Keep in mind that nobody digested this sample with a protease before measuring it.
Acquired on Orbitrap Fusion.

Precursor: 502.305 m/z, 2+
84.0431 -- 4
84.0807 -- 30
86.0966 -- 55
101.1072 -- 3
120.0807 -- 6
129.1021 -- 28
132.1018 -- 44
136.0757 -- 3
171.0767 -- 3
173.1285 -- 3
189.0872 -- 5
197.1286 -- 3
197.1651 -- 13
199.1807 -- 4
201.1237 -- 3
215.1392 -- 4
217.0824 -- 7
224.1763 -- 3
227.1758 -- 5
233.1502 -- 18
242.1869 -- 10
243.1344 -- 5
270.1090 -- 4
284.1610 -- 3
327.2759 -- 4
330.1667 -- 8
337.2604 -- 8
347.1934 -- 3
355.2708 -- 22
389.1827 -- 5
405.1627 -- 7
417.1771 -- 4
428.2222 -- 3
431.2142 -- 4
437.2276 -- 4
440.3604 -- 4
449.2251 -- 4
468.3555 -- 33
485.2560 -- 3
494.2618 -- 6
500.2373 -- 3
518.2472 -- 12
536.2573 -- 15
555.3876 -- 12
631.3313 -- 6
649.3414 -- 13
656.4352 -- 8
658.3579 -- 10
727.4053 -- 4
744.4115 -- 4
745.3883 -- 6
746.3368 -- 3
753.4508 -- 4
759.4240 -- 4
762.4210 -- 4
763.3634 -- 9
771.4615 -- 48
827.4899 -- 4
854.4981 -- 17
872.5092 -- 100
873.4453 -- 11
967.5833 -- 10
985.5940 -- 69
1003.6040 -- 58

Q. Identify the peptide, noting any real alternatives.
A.
* KLILSTDTL (confidence 0.99)

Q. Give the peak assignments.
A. 872.5092 (b8); 1003.6040 (precursor); 86.0966 (immonium L/I); 771.4615 (b7); 132.1018 (y1); 468.3555 (b4); 84.0807 (immonium K-NH3); 355.2708 (b3); 233.1502 (y2); 854.4981 (b8-H2O); 536.2573 (y5); 649.3414 (y6); 555.3876 (b5); 518.2472 (y5-H2O); 242.1869 (b2); 330.1667 (y3-H2O); 337.2604 (b3-H2O); 656.4352 (b6); 217.0824 (int TD); 405.1627 (int STDT); 631.3313 (y6-H2O); 189.0872 (int ST); 227.1758 (int LI); 449.2251 (y4); 744.4115 (y7-H2O); 762.4210 (y7); 199.1807 (int LI-CO); 431.2142 (y4-H2O); 215.1392 (y2-H2O); 440.3604 (a4); 327.2759 (a3); 753.4508 (b7-H2O); 171.0767 (int ST-H2O); 224.1763 (b2-H2O); 173.1285 (int LS-CO); 101.1072 (a1); 201.1237 (int LS)

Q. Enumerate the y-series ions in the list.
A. y1, y2, y4, y5, y6 and y7.